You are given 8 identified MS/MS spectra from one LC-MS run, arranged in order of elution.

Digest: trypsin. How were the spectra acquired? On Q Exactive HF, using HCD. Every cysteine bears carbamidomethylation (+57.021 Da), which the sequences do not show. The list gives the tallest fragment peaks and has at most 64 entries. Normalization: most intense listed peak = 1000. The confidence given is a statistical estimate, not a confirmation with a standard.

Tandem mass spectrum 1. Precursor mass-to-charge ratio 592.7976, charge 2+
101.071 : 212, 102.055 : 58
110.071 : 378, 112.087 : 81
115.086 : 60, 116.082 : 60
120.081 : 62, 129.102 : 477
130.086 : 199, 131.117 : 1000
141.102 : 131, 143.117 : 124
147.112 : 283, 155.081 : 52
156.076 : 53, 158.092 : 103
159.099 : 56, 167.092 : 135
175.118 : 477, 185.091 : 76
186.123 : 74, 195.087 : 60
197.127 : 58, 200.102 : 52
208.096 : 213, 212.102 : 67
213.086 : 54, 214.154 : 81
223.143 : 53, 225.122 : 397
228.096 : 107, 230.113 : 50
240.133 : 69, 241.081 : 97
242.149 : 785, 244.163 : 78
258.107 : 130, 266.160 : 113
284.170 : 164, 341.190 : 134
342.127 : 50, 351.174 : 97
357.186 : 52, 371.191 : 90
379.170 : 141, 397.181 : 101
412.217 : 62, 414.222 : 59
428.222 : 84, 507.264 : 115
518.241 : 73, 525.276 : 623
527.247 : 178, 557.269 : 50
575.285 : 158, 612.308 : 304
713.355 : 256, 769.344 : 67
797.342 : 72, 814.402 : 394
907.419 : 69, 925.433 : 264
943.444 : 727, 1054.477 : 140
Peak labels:
- 101.07: imm. Q
- 102.06: imm. E
- 110.07: imm. H
- 129.10: y1-H2O
- 130.09: y1-NH3
- 147.11: y1
- 167.09: int GH-CO
- 185.09: int SP
- 195.09: int GH
- 214.15: a2
- 225.12: b2-NH3
- 230.11: int QE-CO
- 242.15: b2
- 258.11: int QE
- 266.16: y2-H2O
- 284.17: y2
- 341.19: y3
- 371.19: b3
- 379.17: int PSGH
- 428.22: y4
- 507.26: y5-H2O
- 525.28: y5
- 527.25: y10-H2O^2
- 612.31: y6
- 713.36: y7
- 814.40: y8
- 925.43: y9-H2O
- 943.44: y9
- 1054.48: y10-NH3
Likeliest peptide: LQETTSPSGHK - 0.99
Calculated monoisotopic mass: 1183.5833 Da
Intensity explained: 63%
Bonds covered: 9 of 10
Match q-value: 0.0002
Measured neutral mass: 1183.581 Da
Order not fixed by the main ion series: L1-Q2

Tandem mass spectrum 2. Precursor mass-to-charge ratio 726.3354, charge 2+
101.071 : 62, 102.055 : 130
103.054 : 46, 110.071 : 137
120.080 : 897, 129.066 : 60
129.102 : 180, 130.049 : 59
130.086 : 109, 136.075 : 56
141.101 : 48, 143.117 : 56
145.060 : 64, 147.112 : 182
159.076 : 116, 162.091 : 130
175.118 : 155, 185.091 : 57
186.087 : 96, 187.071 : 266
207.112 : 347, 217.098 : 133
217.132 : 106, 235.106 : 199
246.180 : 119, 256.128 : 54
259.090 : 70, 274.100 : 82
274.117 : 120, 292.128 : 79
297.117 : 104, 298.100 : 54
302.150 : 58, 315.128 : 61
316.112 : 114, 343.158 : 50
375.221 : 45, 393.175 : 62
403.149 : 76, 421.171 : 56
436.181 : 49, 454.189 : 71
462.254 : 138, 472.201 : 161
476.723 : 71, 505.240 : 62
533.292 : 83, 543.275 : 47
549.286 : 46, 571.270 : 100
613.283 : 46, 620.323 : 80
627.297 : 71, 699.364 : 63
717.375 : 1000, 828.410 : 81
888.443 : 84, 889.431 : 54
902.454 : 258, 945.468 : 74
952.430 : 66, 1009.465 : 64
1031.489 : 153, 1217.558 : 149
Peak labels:
- 101.07: imm. Q
- 102.06: imm. E
- 120.08: imm. F
- 129.10: y1-H2O
- 130.09: y1-NH3
- 145.06: int SG
- 147.11: y1
- 159.08: int SA
- 185.09: int PS
- 186.09: int GQ
- 187.07: int GE
- 207.11: a2
- 217.10: b2-H2O
- 235.11: b2
- 246.18: y2
- 256.13: int PSA
- 259.09: int EE
- 274.10: int SGE
- 274.12: b3-H2O
- 292.13: b3
- 297.12: int EGQ-H2O
- 298.10: int GEE-H2O
- 315.13: int EGQ
- 316.11: int GEE
- 343.16: int PSAS
- 375.22: y3
- 393.18: a4
- 421.17: b4
- 462.25: y4
- 472.20: int PSASE
- 533.29: y5
- 571.27: int PSASEV
- 620.32: y6
- 699.36: y7-H2O
- 717.38: y7
- 828.41: y8-NH3
- 902.45: y9
- 1031.49: y10
- 1217.56: y12
Likeliest peptide: FSGEEGQPSASEVK - 0.99
Calculated monoisotopic mass: 1450.6576 Da
Intensity explained: 77%
Bonds covered: 11 of 13
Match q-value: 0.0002
Measured neutral mass: 1450.656 Da
Order not fixed by the main ion series: F1-S2, G6-Q7

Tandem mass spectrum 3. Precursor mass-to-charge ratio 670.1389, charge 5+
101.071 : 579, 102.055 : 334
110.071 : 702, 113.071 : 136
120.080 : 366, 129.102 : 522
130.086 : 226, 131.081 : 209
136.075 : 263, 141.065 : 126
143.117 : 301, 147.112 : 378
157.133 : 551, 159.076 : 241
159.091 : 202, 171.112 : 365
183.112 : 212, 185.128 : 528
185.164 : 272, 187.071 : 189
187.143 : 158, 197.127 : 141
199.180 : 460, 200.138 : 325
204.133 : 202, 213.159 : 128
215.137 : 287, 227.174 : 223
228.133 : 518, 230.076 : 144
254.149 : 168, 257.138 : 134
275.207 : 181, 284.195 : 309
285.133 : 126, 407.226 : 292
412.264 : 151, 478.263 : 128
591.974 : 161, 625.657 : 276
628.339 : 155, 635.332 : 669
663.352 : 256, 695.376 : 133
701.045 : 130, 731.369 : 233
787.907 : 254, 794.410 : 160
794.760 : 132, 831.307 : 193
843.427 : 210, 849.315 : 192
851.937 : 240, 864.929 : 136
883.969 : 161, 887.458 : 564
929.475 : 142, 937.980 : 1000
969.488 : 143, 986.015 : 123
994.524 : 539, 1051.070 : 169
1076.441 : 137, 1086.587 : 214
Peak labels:
- 101.07: imm. Q
- 102.06: imm. E
- 110.07: imm. H
- 120.08: imm. F
- 129.10: y1-H2O
- 130.09: y1-NH3
- 131.08: a2
- 141.07: b2-H2O
- 143.12: int VA-CO
- 147.11: y1
- 157.13: int AL-CO
- 159.08: b2
- 171.11: int VA
- 185.13: int AL
- 187.14: int LT-CO
- 197.13: int LT-H2O
- 199.18: int LL-CO
- 200.14: int VQ-CO
- 215.14: int LT
- 227.17: int LL
- 228.13: int VQ
- 230.08: int ND
- 257.14: int HF-CO
- 275.21: y2
- 284.20: int VAL
- 285.13: int HF
- 412.26: y3
- 591.97: y15^3
- 625.66: y16^3
- 628.34: y5
- 663.35: y17^3
- 701.05: y18^3
- 731.37: y12^2
- 787.91: y13^2
- 831.31: b9-H2O
- 843.43: y14-NH3^2
- 849.32: b9
- 851.94: y14^2
- 887.46: y15^2
- 929.48: y16-NH3^2
- 937.98: y16^2
- 969.49: y8
- 986.02: y17-NH3^2
- 994.52: y17^2
- 1051.07: y18^2
- 1076.44: b11
- 1086.59: y19^2
Likeliest peptide: GTNDSGSTEVQVALLTAQINHLQGHFSEHKK - 0.99
Calculated monoisotopic mass: 3345.6702 Da
Intensity explained: 80%
Bonds covered: 16 of 30
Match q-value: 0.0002
Measured neutral mass: 3345.658 Da
Order not fixed by the main ion series: G1-T2, N3-E9, V10-Q11, N20-Q23, G24-F26, S27-E28

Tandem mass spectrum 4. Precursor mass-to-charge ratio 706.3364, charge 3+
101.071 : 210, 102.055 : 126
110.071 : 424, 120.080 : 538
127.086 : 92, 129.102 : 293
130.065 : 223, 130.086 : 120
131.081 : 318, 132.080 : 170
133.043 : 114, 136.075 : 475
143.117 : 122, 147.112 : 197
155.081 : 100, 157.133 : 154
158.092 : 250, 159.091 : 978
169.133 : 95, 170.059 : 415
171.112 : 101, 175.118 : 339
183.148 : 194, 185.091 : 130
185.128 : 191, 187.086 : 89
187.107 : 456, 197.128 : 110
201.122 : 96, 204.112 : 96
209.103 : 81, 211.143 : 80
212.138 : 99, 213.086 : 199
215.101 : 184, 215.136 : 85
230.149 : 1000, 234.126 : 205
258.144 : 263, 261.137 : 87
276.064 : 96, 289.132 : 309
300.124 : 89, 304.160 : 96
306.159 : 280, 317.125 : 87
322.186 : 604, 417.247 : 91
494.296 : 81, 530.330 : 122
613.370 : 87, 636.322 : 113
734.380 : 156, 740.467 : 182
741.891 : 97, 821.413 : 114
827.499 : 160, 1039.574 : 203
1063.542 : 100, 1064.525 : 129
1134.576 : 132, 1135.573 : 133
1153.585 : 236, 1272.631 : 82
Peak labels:
- 102.06: imm. E
- 133.04: imm. C(cam)
- 158.09: y1-NH3
- 175.12: y1
- 187.11: a2
- 215.10: b2
- 304.16: y2
- 417.25: y3
- 530.33: y4
- 740.47: y6
- 827.50: y7
- 1039.57: y9
Likeliest peptide: DVTTGDTLCDPDSPIILER - 0.90
Calculated monoisotopic mass: 2115.9994 Da
Intensity explained: 17%
Bonds covered: 8 of 18
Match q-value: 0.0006
Measured neutral mass: 2115.987 Da
Order not fixed by the main ion series: D1-V2, T3-D10, P11-D12, P14-I15

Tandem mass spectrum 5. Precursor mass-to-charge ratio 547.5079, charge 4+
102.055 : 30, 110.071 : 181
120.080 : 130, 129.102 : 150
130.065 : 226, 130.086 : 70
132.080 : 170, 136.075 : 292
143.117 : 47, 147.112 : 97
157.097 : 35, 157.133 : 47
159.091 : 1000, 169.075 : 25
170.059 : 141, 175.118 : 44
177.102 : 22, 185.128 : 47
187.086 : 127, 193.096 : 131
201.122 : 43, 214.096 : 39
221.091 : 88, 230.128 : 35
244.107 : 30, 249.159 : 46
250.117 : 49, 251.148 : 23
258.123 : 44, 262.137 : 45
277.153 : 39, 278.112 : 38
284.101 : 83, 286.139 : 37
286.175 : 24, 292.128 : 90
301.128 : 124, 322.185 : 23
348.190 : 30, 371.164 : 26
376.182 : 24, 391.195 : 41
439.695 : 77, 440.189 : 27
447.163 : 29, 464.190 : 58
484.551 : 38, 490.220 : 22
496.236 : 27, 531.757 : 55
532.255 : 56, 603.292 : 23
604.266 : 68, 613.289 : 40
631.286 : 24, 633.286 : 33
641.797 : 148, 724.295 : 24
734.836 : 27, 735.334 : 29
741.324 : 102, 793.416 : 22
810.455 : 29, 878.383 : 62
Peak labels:
- 110.07: imm. H
- 129.10: y1-H2O
- 130.09: y1-NH3
- 136.08: imm. Y
- 147.11: y1
- 157.13: int LA-CO
- 159.09: imm. W
- 185.13: int LA
- 193.10: int GY-CO
- 221.09: int GY
- 230.13: int AW-CO
- 244.11: int WG
- 249.16: int YL-CO
- 250.12: int NY-CO
- 251.15: int LH
- 258.12: int AW
- 262.14: y2
- 277.15: int YL
- 278.11: int NY
- 284.10: b2-NH3
- 292.13: int GYA
- 301.13: b2
- 322.19: int ALH
- 348.19: int YLA
- 371.16: y6^2
- 376.18: y3
- 391.20: int NYL
- 439.70: y7^2
- 447.16: b3-NH3
- 464.19: b3
- 490.22: y4
- 496.24: y8^2
- 531.76: y9^2
- 532.26: y9^2 M+1
- 604.27: y5
- 613.29: y10^2
- 631.29: b5-NH3
- 633.29: y11-NH3^2
- 641.80: y11^2
- 724.30: y6-NH3
- 734.84: y12^2
- 735.33: y12^2 M+1
- 741.32: y6
- 878.38: y7
Likeliest peptide: WNYLAAWGYALHHNNNDK - 0.99
Calculated monoisotopic mass: 2186.0082 Da
Intensity explained: 75%
Bonds covered: 14 of 17
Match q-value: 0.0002
Measured neutral mass: 2186.002 Da
Order not fixed by the main ion series: W1-N2, L4-A6

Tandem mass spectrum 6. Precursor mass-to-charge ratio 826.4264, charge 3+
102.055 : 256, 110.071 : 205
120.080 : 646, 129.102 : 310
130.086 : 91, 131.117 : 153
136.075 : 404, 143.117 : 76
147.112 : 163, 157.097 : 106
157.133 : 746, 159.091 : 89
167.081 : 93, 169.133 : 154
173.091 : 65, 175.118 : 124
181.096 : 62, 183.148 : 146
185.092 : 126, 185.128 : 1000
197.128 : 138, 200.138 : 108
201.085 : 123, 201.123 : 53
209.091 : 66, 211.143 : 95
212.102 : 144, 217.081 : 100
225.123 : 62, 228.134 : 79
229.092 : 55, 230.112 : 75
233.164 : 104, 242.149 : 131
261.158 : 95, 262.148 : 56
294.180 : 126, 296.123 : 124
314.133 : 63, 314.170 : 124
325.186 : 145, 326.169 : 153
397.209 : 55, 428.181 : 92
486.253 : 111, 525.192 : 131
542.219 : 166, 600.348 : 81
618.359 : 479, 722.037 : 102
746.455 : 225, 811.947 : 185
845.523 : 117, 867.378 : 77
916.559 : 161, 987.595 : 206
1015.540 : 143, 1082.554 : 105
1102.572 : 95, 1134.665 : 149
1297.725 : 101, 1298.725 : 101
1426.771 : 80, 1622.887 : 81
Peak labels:
- 102.06: imm. E
- 120.08: imm. F
- 129.10: y1-H2O
- 130.09: y1-NH3
- 136.08: imm. Y
- 147.11: y1
- 157.10: int PS-CO
- 157.13: a2
- 167.08: int PS-H2O
- 169.13: int PV-CO
- 173.09: int AE-CO
- 185.09: int PS
- 185.13: b2
- 197.13: int PV
- 200.14: int NL-CO
- 201.09: int AE
- 212.10: int NP
- 217.08: int SE
- 228.13: int NL
- 229.09: int NN
- 242.15: int AAV
- 261.16: y4^2
- 294.18: y2
- 296.12: int EPS-H2O
- 314.13: int EPS
- 314.17: b3
- 325.19: int PNL
- 326.17: int PVE
- 542.22: int PSENN
- 618.36: y5
- 722.04: y19^3
- 746.46: y6
- 811.95: y14^2
- 845.52: y7
- 916.56: y8
- 987.60: y9
- 1082.55: y19^2
- 1134.67: y10
- 1297.73: y11
- 1298.73: y11 M+1
- 1426.77: y12
- 1622.89: y14
Likeliest peptide: LAEPSENNPVEYFAAVKPNLFK - 0.99
Calculated monoisotopic mass: 2476.2638 Da
Intensity explained: 79%
Bonds covered: 14 of 21
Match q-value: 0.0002
Measured neutral mass: 2476.257 Da
Order not fixed by the main ion series: L1-A2, P4-N8, P9-V10, N19-L20

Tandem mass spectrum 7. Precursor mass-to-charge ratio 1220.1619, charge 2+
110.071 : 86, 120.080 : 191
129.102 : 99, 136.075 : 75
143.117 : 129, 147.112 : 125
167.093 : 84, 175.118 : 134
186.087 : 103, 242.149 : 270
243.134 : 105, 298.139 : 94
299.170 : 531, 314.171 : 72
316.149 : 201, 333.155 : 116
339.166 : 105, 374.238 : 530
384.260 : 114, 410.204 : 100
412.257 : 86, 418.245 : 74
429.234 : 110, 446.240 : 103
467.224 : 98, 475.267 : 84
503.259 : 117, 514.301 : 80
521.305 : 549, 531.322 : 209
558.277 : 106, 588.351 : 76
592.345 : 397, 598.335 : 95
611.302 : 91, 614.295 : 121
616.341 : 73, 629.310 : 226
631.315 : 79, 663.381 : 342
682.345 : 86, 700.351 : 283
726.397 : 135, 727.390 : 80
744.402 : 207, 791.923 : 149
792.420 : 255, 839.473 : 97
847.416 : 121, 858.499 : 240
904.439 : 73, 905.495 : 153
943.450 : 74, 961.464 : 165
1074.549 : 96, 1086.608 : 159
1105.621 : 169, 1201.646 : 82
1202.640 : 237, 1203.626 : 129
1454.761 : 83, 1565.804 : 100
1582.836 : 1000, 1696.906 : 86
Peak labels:
- 120.08: imm. F
- 129.10: y1-H2O
- 147.11: y1
- 186.09: int GAG
- 242.15: b2
- 299.17: b3
- 333.16: int GAGF
- 384.26: a4
- 412.26: b4
- 514.30: y4-NH3
- 531.32: y4
- 726.40: b8-H2O
- 744.40: b8
- 791.92: y14^2
- 792.42: y14^2 M+1
- 839.47: b9-H2O
- 858.50: y7
- 1086.61: y9
- 1201.65: y10
- 1565.80: y14-NH3
- 1582.84: y14
Likeliest peptide: IQGIGAGFIPGNLDLDLVDRVEK - 0.90
Calculated monoisotopic mass: 2438.3169 Da
Intensity explained: 41%
Bonds covered: 10 of 22
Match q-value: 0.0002
Measured neutral mass: 2438.309 Da
Order not fixed by the main ion series: I1-Q2, G5-F8, P10-L13, L15-D16, L17-D19, R20-E22

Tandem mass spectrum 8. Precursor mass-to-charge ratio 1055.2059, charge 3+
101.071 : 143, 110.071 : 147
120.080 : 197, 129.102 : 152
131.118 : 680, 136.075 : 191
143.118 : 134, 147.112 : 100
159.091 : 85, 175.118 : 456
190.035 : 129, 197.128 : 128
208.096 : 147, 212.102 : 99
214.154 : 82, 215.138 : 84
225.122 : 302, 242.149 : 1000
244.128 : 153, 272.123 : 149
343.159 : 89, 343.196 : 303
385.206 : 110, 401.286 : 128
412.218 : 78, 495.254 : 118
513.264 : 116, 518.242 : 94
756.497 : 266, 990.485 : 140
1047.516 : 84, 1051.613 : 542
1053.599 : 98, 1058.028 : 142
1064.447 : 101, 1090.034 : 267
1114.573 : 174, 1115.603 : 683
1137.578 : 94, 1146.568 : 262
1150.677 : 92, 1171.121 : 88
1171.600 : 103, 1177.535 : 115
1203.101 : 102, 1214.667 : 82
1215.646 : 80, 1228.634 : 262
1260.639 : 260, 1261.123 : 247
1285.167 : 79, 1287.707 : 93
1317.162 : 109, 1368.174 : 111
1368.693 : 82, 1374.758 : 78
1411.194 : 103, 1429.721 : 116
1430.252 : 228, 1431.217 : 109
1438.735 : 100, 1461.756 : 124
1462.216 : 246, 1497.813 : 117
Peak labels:
- 101.07: imm. Q
- 110.07: imm. H
- 175.12: y1
- 197.13: int VP
- 214.15: a2
- 215.14: int TI
- 225.12: b2-NH3
- 242.15: b2
- 343.20: b3
- 401.29: y3
- 412.22: b4-H2O
- 513.26: b5-H2O
- 756.50: y6
- 1051.61: y9-CH4SO
- 1058.03: y18-CH4SO^2
- 1090.03: y18^2
- 1114.57: y19-CH4SO^2
- 1115.60: y9
- 1137.58: y19-H2O^2
- 1146.57: y19^2
- 1150.68: y10-CH4SO
- 1171.12: y20-CH4SO^2
- 1203.10: y20^2
- 1214.67: y10
- 1228.63: y21-CH4SO^2
- 1260.64: y21^2
- 1261.12: b22^2
- 1285.17: y22-CH4SO^2
- 1317.16: y22^2
- 1411.19: y24^2
- 1429.72: b25-H2O^2
- 1438.74: b25^2
- 1461.76: y25^2
Likeliest peptide: LQTSTIDIISLECHNSHVPM(ox)DLLELIR - 0.99
Calculated monoisotopic mass: 3162.6053 Da
Intensity explained: 62%
Bonds covered: 14 of 26
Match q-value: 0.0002
Measured neutral mass: 3162.596 Da
Order not fixed by the main ion series: L1-Q2, S4-T5, S10-H17, P19-D21, L23-E24